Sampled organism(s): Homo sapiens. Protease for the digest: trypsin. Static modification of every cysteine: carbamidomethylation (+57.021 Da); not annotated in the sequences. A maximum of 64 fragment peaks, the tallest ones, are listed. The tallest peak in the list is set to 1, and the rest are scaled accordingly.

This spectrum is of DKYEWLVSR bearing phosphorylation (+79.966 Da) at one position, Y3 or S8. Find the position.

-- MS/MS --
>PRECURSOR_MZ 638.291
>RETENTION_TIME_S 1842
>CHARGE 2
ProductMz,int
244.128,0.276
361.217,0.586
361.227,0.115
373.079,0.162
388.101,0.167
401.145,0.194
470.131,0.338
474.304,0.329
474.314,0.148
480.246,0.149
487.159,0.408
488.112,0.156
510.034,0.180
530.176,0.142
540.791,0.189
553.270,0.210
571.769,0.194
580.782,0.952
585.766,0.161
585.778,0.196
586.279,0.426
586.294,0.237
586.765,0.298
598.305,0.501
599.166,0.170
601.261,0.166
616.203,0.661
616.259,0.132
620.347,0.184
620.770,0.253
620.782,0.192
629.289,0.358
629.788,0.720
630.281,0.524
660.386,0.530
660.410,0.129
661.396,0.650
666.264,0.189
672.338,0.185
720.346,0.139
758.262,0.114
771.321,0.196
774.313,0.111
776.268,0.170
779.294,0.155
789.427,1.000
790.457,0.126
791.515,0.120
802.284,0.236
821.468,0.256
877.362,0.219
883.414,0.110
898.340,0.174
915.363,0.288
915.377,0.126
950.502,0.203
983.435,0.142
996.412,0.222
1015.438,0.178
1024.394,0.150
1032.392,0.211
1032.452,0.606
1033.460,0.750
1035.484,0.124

It is Y3, and not S8, that fits y3 at 361.217, b4 at 616.203 and y6 at 789.427. The modification sits at Y3, so the peptide is DKY(+79.97)EWLVSR.

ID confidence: high
Assigned peaks:
244.128  b2
361.217  y3
373.079  internal Y(+79.97)E
470.131  b3-NH3
474.304  y4
487.159  b3
571.769  y8-H2O++
580.782  y8++
599.166  b4-NH3
616.203  b4
629.289  parent-H2O++
629.788  parent-NH3++
660.386  y5
789.427  y6
802.284  b5
898.340  b6-NH3
915.363  b6
996.412  b7-H2O
1015.438  y7-NH3
1032.452  y7
1033.460  y7 13C